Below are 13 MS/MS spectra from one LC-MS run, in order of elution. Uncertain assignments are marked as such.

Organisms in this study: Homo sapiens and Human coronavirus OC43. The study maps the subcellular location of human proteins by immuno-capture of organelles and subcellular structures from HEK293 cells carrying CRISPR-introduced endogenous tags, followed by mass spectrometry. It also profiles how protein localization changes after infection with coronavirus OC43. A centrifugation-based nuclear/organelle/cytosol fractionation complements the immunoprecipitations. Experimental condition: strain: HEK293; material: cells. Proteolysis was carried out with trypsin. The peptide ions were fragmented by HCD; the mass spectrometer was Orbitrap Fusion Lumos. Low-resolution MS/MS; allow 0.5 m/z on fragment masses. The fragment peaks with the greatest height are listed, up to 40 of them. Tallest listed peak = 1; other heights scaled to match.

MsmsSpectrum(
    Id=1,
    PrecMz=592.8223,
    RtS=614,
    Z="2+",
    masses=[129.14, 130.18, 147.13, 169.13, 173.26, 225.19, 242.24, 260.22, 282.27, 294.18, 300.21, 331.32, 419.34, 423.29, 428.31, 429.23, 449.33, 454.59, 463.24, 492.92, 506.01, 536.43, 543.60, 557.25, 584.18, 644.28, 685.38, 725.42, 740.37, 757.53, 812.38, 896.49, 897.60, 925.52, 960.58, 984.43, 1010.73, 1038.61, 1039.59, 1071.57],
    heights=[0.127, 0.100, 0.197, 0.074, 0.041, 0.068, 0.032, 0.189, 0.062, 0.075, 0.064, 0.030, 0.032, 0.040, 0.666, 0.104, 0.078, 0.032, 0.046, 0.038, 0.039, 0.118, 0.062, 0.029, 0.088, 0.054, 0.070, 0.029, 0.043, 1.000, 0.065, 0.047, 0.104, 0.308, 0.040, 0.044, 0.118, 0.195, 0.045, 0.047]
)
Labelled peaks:
757.53: b7
428.31: y4
925.52: b9
147.13: y1
1038.61: b10
260.22: y2
129.14: y1-18
536.43: y10^2
429.23: y4+i
897.60: a9
584.18: parent-18^2
1071.57: y10
463.24: b9^2
1039.59: b10+i
984.43: y9
740.37: b7-17
173.26: a2
492.92: y9^2
242.24: y2-18
331.32: y3
Matches:
  LSGNNRDPALK | 0.99
PTMs: none | Monoisotopic mass: 1183.6309 Da | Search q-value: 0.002 | Protein: RNA demethylase ALKBH5 (ALKBH5, Q6P6C2) | Residues: 311-321 | Order not fixed by the main ion series: G3-D7

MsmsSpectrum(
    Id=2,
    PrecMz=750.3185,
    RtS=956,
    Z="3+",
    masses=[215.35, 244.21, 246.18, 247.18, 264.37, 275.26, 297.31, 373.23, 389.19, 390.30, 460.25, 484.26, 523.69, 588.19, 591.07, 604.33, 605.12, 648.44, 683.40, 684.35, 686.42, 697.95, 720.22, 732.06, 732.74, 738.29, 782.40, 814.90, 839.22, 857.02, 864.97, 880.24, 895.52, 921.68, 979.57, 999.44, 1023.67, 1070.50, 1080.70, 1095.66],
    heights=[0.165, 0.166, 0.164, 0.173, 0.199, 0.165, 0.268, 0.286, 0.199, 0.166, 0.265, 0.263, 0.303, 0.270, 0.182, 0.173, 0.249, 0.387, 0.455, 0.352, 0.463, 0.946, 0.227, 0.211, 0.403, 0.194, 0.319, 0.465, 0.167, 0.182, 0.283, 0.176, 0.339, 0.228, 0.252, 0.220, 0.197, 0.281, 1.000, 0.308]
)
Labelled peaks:
814.90: y14^2
895.52: b15^2
1070.50: y9
588.19: y5
460.25: y4
979.57: y17^2
999.44: y8
389.19: b3-18
604.33: b5-17
839.22: y7
Matches:
  QYDLTGN[Deamidated]EEQAC[Carbamidomethyl]NHQNNGR | 0.65
  QYDLTGNEEQAC[Carbamidomethyl]NHQNNGR isolated at M+1 | 0.15
  QYDLTGNEEQ[Deamidated]AC[Carbamidomethyl]NHQNNGR | 0.05
Protein: DnaJ homolog subfamily B member 14 (DNAJB14, Q8TBM8) | Residues: 167-185

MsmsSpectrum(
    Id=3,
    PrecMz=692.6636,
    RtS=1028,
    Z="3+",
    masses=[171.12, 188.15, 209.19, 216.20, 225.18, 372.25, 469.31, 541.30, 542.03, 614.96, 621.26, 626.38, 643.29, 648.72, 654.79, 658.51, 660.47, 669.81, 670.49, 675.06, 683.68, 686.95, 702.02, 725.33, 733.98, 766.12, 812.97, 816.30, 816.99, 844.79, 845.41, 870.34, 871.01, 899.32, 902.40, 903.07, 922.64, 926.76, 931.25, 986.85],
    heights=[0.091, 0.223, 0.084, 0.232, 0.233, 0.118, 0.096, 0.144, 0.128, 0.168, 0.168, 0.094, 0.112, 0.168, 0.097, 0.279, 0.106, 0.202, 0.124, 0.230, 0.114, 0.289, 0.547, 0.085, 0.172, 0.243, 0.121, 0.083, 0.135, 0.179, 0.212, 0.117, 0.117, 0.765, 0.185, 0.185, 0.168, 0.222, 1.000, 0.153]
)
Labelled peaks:
931.25: y18^2
702.02: y13^2
686.95: parent-18^3
658.51: y12^2
766.12: y14^2
216.20: b2
188.15: a2
845.41: y16^2
902.40: y17^2
621.26: y18^3
614.96: y11^2
541.30: y10^2
654.79: y19^3
469.31: y8^2
626.38: y5
816.30: y15^2
Matches:
  NTGN[Deamidated]GTQSSM[Oxidation]GSPLTRPTPR | 0.70
  NTGNGTQ[Deamidated]SSM[Oxidation]GSPLTRPTPR | 0.25
Protein: CLIP-associating protein 2 (CLASP2, O75122) | Residues: 881-900

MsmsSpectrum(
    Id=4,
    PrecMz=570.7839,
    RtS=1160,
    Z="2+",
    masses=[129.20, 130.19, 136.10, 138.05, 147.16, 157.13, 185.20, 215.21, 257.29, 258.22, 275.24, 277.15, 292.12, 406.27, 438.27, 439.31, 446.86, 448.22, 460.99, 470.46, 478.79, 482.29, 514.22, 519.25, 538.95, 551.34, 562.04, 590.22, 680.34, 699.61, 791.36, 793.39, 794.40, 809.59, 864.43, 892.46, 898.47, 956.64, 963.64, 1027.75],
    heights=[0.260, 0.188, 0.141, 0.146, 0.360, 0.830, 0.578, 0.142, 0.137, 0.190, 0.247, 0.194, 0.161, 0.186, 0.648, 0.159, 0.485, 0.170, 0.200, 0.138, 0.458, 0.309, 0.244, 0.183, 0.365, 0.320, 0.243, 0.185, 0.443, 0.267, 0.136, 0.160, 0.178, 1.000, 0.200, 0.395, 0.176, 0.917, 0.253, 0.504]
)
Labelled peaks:
809.59: y6
956.64: y7
157.13: a2
438.27: y3
185.20: b2
1027.75: y8
478.79: y7^2
680.34: y5
147.16: y1
551.34: y4
129.20: y1-18
275.24: y2
514.22: y8^2
562.04: parent-18^2
258.22: y2-17
590.22: b5
439.31: y3+i
136.10: Imm-Y
257.29: y2-18
791.36: y6-18
Matches:
  LAM[Oxidation]EEIYQK | 0.99
PTMs: oxidation on M3 | Monoisotopic mass: 1139.5533 Da | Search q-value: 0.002 | Protein: Atlastin-2 (ATL2, Q8NHH9) | Residues: 226-234 | Order not fixed by the main ion series: none

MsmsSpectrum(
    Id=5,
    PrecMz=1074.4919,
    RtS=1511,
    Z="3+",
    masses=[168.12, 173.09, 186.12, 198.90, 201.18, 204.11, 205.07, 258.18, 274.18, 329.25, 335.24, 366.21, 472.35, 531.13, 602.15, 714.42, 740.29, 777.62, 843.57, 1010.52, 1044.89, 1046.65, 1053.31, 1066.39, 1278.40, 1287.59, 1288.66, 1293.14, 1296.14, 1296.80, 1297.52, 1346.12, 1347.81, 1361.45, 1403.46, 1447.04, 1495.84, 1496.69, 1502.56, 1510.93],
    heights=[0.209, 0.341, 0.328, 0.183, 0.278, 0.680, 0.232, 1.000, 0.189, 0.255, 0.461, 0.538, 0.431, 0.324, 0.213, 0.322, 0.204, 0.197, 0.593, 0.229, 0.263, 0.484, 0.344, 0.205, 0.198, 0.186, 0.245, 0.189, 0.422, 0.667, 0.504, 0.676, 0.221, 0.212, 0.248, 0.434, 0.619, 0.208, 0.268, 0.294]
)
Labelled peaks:
258.18: b3
1346.12: y24^2
1495.84: y13
843.57: y7
335.24: y3
1447.04: y26^2
472.35: y4
1296.14: y23^2
1053.31: y19^2
173.09: a2
714.42: y6
1510.93: y28^2
201.18: b2
329.25: b4
1403.46: y25^2
168.12: y3^2
1496.69: y13+i
1287.59: y23-17^2 or y23-18^2
Matches:
  AEGASDVENNEGVTNHTPVNENVELEHSTK isolated at M+1 | 0.40
  AEGASDVENNEGVTN[Deamidated]HTPVNENVELEHSTK | 0.15
  AEGASDVEN[Deamidated]NEGVTNHTPVNENVELEHSTK | 0.10
  AEGASDVENNEGVTNHTPVN[Deamidated]ENVELEHSTK | 0.10
  something else | 0.25

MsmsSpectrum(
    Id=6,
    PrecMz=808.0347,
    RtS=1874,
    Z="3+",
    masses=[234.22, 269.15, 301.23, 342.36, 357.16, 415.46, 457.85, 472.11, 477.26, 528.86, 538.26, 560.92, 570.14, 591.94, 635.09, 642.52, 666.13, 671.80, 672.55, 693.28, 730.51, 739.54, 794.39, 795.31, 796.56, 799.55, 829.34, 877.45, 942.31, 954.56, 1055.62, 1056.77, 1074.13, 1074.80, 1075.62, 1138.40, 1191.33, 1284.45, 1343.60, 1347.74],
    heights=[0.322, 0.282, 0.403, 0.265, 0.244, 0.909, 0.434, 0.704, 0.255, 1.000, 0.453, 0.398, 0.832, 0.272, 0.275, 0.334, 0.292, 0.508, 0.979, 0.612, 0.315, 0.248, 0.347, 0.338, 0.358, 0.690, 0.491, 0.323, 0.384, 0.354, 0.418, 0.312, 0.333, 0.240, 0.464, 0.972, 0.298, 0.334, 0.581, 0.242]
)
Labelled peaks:
1138.40: y11
415.46: b6^2
570.14: y11^2
472.11: b7^2
829.34: b6
1055.62: b8
301.23: b2
942.31: b7
954.56: y9
794.39: y8
642.52: b10^2
1056.77: b8+i
666.13: b5
342.36: y3-17
Matches:
  YHEVHYILLDPSC[Carbamidomethyl]SGSGM[Oxidation]PSR isolated at M+1 | 0.90
PTMs: carbamidomethylation on C13 and oxidation on M18 | Monoisotopic mass: 2420.0889 Da | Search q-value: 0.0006 | Protein: 28S rRNA (cytosine-C(5))-methyltransferase (NSUN5, Q96P11) | Residues: 296-316 | Order not fixed by the main ion series: Y1-H2, E3-H5, L9-D10, P11-S12, S14-R21

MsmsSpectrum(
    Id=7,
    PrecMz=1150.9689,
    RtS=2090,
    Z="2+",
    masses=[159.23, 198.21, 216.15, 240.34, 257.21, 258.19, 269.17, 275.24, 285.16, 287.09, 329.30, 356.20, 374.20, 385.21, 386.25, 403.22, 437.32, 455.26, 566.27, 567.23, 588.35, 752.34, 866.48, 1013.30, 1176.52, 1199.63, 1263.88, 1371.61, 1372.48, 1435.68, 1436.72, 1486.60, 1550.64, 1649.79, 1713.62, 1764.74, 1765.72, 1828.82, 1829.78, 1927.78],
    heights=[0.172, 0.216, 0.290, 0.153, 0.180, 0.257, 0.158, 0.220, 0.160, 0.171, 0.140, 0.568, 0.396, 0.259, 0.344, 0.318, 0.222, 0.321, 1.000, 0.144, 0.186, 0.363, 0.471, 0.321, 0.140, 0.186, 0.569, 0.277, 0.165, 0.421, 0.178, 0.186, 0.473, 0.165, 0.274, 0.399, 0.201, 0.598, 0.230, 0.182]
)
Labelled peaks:
566.27: y4
1828.82: y14
1263.88: y9
356.20: b4-18
1550.64: y12
866.48: y6 or b8
1435.68: y11
374.20: b4
752.34: y5
386.25: y3-17
455.26: b5-18
1013.30: y7
403.22: y3
1713.62: y13
385.21: y3-18
258.19: y2-17
1829.78: y14+i
275.24: y2
588.35: b6
1927.78: y15
257.21: y2-18
1436.72: y11+i
287.09: b3
269.17: b3-18
567.23: y4+i
1176.52: y8
Matches:
  ASQSVDYDGDSYM[Oxidation]NWYQQK | 0.99
PTMs: oxidation on M13 | Monoisotopic mass: 2299.9328 Da | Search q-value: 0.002 | Order not fixed by the main ion series: A1-Q3, G9-D10, M13-N14, Q18-K19

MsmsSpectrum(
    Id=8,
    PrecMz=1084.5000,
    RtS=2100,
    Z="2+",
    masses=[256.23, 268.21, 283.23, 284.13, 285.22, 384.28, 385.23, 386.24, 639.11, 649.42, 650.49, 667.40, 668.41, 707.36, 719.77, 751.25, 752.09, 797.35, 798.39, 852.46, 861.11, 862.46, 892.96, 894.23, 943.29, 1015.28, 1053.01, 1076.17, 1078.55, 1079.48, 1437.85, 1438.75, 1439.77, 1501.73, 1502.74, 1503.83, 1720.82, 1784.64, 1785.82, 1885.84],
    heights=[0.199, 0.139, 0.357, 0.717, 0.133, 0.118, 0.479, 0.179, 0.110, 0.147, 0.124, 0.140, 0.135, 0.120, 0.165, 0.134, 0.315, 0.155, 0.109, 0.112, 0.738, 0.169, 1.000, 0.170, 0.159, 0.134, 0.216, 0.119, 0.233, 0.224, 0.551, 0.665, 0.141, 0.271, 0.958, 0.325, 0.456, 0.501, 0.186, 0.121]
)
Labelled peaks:
284.13: b2
385.23: b3
1501.73: y16
1078.55: y11
256.23: a2
386.24: b3+i
943.29: y20^2
649.42: b6-18
667.40: b6
751.25: y16^2
707.36: y7
Matches:
  PWTPGQPGGLVGC[Carbamidomethyl]PGSGGSPM[Oxidation]R | 0.90
PTMs: carbamidomethylation on C13 and oxidation on M21 | Monoisotopic mass: 2166.9939 Da | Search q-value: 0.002 | Protein: Insulin receptor substrate 2 (IRS2, Q9Y4H2) | Residues: 1219-1240 | Order not fixed by the main ion series: P1-W2, P4-Q6, P7-V11, G12-G15, S16-R22

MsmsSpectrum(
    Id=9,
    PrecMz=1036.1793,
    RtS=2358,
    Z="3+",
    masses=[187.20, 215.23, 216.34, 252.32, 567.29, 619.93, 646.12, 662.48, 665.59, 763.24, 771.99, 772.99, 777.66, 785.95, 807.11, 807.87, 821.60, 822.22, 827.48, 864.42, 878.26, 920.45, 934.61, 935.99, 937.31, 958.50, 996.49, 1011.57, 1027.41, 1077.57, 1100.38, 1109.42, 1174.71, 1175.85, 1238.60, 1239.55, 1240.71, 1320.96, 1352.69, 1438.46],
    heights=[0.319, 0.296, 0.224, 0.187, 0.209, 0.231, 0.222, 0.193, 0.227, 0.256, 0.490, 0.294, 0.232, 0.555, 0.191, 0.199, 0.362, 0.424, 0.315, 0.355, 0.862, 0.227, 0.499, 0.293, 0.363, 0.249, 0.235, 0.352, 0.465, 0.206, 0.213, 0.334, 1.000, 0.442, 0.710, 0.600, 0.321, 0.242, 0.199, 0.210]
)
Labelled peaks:
878.26: b16^2
1238.60: y12
1239.55: y12+i
785.95: b14^2
934.61: b17^2
821.60: b15^2
1011.57: b19^2
1109.42: y21^2
187.20: a2
827.48: y7
215.23: b2
958.50: a9 or y27-18^3
619.93: y12^2
646.12: b6
1100.38: y21-18^2
Matches:
  TLTSQDDKPLNYGHALLPGEGAAM[Oxidation]AEYVK isolated at M+1 | 0.85
  something else | 0.15
PTMs: oxidation on M24 | Monoisotopic mass: 3104.5125 Da | Protein: NF-kappa-B-activating protein (NKAP, Q8N5F7) | Residues: 298-326 | Order not fixed by the main ion series: T1-L2, T3-D6, D7-K8, P9-H14, P18-G19, E20-A22, A23-K29

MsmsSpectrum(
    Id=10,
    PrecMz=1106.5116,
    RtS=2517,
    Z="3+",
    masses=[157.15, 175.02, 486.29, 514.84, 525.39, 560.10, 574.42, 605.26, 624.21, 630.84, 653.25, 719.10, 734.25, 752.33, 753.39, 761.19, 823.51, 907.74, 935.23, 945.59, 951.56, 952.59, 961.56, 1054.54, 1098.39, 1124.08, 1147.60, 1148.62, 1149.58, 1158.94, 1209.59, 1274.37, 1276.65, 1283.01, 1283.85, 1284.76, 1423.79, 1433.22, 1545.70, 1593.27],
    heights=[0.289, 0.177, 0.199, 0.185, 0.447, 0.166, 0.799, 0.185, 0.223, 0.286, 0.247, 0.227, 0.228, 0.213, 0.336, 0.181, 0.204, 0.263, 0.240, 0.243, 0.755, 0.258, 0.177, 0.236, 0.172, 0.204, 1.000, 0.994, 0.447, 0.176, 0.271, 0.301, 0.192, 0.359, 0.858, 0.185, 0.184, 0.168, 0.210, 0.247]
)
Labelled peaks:
1147.60: y11
574.42: y11^2
951.56: y9
525.39: y4
1283.01: y24^2
753.39: y14^2
157.15: a2
1209.59: b11
952.59: y9+i
653.25: y5
734.25: b7-18
752.33: b7
823.51: y7
1276.65: y12
605.26: b6-18 or b11^2
961.56: y27^3 or y18^2
Matches:
  SPYSSTEPLC[Carbamidomethyl]SPSESDSDLEPVGAGIQHLQK isolated at M+2 | 0.85
  something else | 0.15
PTMs: carbamidomethylation on C10 | Monoisotopic mass: 3314.5249 Da | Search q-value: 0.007 | Protein: Protein PIMREG (PIMREG, Q9BSJ6) | Residues: 185-215 | Order not fixed by the main ion series: S1-E7, P8-S11, P12-S17, D18-L19, P21-V22, G23-A24, G25-I26, H28-K31

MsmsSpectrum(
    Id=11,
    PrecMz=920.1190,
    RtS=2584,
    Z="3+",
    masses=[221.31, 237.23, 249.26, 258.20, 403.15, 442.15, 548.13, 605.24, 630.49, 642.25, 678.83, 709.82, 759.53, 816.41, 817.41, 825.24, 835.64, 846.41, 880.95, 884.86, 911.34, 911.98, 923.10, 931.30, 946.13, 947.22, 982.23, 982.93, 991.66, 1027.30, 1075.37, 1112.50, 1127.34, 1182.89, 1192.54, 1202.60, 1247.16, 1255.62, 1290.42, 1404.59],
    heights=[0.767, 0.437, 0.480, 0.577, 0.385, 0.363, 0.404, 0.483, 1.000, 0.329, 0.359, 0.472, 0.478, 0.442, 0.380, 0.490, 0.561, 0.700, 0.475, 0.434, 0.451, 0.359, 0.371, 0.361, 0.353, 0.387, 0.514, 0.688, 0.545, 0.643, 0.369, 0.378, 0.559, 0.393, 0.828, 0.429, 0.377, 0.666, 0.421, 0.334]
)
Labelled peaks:
630.49: y6
221.31: a2
846.41: y8
982.93: y18^2
1255.62: y23^2
1127.34: y21^2
991.66: b9 or b18-18^2
249.26: b2
759.53: y7
884.86: y16^2
1202.60: y11
678.83: b12^2
Matches:
  TFQEDSSPVVHQ[Deamidated]SLQEVSEPLTATK | 0.35
  TFQ[Deamidated]EDSSPVVHQSLQEVSEPLTATK | 0.30
  TFQEDSSPVVHQSLQEVSEPLTATK isolated at M+1 | 0.10
  something else | 0.25

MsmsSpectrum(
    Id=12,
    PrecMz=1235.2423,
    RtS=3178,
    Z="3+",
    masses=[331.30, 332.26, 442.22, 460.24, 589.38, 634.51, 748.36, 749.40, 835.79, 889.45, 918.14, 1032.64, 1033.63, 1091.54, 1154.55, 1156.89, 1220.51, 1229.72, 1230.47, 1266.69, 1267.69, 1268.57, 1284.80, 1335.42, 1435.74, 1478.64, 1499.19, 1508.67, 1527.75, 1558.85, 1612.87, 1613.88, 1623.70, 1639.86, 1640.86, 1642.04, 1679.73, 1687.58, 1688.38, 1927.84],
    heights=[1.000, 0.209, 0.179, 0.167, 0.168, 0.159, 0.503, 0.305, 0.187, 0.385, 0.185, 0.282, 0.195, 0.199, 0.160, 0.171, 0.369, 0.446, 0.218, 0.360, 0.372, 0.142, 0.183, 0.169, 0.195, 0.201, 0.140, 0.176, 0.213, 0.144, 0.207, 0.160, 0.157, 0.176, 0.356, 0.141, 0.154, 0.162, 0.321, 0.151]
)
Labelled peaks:
331.30: y3
889.45: b15^2 or y8-17
1267.69: b11
1220.51: b21^2
1640.86: b14
1032.64: y18^2
1527.75: b13
1612.87: a14
1478.64: y26^2
1091.54: b19^2
918.14: b16^2
1284.80: b22^2
442.22: y4-18
1508.67: b26^2
1335.42: b23^2
589.38: y5
460.24: y4
1687.58: b29^2
634.51: b11^2
1268.57: b11+i
1642.04: b14+i
Matches:
  N[Deamidated]GSFWRPPPLNPYLHGMSEEQETEAFVEEPSK | 0.40
  NGSFWRPPPLN[Deamidated]PYLHGMSEEQETEAFVEEPSK | 0.40
  something else | 0.20
Protein: U2 snRNP-associated SURP motif-containing protein (U2SURP, O15042) | Residues: 499-530

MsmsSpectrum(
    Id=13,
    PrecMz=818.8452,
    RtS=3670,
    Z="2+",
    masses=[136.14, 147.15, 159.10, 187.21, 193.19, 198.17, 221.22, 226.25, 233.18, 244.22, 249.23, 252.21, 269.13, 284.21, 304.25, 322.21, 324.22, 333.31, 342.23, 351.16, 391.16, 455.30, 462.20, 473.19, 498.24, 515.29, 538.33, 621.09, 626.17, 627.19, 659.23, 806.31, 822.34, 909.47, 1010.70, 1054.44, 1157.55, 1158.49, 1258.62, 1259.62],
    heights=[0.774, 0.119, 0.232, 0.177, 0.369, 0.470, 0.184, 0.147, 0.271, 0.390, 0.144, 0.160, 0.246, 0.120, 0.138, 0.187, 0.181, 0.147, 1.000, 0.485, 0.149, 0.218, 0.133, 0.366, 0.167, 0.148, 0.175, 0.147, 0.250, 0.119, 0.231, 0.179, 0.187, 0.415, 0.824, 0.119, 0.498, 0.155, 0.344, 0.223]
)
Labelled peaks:
342.23: y2
1010.70: y7
136.14: Imm-Y
1157.55: y8
351.16: a4
198.17: b3-18
909.47: y6
473.19: y3
1258.62: y9
659.23: y4
1259.62: y9+i
455.30: y6^2 or y3-18
822.34: y5
324.22: y2-18
187.21: y1-18
1158.49: y8+i
462.20: b5-18
Matches:
  ASGYTFTSYWMHW | 0.99
PTMs: none | Monoisotopic mass: 1635.6816 Da | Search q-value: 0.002 | Order not fixed by the main ion series: A1-Y4, H12-W13